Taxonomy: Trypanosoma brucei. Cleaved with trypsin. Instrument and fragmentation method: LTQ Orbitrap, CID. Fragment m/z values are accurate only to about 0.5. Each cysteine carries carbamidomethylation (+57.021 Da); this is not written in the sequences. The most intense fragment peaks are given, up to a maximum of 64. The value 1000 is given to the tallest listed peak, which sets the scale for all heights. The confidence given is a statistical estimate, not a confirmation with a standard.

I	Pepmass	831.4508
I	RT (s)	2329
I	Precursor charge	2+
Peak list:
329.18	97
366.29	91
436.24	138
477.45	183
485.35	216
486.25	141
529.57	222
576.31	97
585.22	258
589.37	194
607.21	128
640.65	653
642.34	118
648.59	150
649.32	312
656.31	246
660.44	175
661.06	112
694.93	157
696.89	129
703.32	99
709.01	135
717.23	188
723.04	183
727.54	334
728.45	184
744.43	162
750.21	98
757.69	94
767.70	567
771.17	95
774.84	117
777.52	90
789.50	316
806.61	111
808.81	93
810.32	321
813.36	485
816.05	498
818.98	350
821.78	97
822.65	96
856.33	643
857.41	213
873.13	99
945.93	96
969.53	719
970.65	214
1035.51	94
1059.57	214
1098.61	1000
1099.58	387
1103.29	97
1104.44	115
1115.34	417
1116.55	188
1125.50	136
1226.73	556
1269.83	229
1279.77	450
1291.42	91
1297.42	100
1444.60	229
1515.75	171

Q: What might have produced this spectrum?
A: {"(+42.01)-ATRDVAAELEKAFAK": 0.99}

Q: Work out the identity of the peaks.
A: {"436.24": "y4", "806.61": "y7", "774.84": "y14^2+", "585.22": "b5", "656.31": "b6", "727.54": "b7", "856.33": "b8", "969.53": "b9", "485.35": "b9^2+", "1098.61": "b10", "1226.73": "b11", "649.32": "b12^2+", "1444.60": "b13", "723.04": "b13^2+", "1515.75": "b14", "1059.57": "y10-H2O", "728.45": "b7 M+1", "857.41": "b8 M+1", "970.65": "b9 M+1", "1099.58": "b10 M+1"}